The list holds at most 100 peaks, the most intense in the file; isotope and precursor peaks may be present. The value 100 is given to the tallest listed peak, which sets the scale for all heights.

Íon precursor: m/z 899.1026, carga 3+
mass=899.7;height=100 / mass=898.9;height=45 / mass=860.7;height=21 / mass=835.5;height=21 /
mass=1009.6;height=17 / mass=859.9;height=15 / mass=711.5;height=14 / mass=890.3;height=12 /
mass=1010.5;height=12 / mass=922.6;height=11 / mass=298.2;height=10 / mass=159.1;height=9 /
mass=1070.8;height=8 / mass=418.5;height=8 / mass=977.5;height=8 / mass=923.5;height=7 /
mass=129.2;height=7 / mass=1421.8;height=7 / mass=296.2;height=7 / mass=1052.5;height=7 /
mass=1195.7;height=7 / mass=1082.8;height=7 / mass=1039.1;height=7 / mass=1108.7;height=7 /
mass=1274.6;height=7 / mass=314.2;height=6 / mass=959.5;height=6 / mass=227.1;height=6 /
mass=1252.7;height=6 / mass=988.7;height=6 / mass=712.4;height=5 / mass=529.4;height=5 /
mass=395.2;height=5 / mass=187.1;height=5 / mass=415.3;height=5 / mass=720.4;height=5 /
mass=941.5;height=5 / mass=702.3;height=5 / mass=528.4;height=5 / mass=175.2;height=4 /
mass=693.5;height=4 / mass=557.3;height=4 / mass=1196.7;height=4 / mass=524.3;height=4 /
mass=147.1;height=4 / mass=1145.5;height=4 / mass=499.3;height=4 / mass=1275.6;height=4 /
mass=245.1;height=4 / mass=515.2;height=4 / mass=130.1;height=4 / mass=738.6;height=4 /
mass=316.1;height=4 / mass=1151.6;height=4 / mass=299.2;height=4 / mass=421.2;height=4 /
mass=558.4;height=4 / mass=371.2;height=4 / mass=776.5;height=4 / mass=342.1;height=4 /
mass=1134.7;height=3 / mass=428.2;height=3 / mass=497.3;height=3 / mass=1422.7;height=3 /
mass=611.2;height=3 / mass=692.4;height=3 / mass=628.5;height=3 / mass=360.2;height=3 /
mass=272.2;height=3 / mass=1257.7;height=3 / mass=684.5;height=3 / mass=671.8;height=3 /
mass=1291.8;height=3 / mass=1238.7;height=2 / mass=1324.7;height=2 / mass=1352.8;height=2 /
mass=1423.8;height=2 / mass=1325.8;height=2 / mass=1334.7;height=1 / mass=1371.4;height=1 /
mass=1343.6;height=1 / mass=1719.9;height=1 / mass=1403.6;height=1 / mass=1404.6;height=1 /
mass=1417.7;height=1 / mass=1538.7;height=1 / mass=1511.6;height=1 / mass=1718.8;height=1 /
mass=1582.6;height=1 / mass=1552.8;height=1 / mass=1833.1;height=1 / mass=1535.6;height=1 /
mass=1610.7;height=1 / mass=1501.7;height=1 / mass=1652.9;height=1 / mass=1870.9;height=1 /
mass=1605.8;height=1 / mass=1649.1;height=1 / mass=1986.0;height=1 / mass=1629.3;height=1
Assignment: SSDGGQSTSGLPAEPESVSSPPILHMK
Confidence: very high
Theoretical neutral mass: 2694.2807 Da | Precursor error: +2.0 ppm | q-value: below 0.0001 | Order not fixed by the main ion series: D3-Q6, S9-L11, P12-A13, P22-I23, H25-M26
Interpreted peaks: y7 = 835.5 | y9 = 1009.6 | y16++ = 859.9 | y13++ = 711.5 | y9 M+1 = 1010.5 | y8 = 922.6 | y7++ = 418.5 | b11 = 977.5 | y8 M+1 = 923.5 | y1-H2O = 129.2 | y13 = 1421.8 | y11 = 1195.7 | y21++ = 1082.8 | y20++ = 1039.1 | y10 = 1108.7 | b14 = 1274.6 | b11-H2O = 959.5 | y19++ = 988.7 | y3 = 415.3 | b8 = 720.4 | b8-H2O = 702.3 | y4 = 528.4 | b2 = 175.2 | y11 M+1 = 1196.7 | y1 = 147.1 | b13 = 1145.5 | b14 M+1 = 1275.6 | b6-NH3 = 515.2 | y6 = 738.6 | y13 M+1 = 1422.7 | b3-H2O = 272.2 | y12 = 1324.7 | y12 M+1 = 1325.8 | a15 = 1343.6 | y16 = 1718.8

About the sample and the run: The sample is from Mus musculus. Sample details: strain: TX1072 female embryonic stem cell line or derived clone; material: embryonic stem cell nuclear extract; extract: anti-FLAG immunoprecipitation, on-bead digest. Protease: trypsin. The peptide ions were fragmented by HCD; the mass spectrometer was Orbitrap Fusion. Low-resolution MS/MS; allow 0.5 m/z on fragment masses.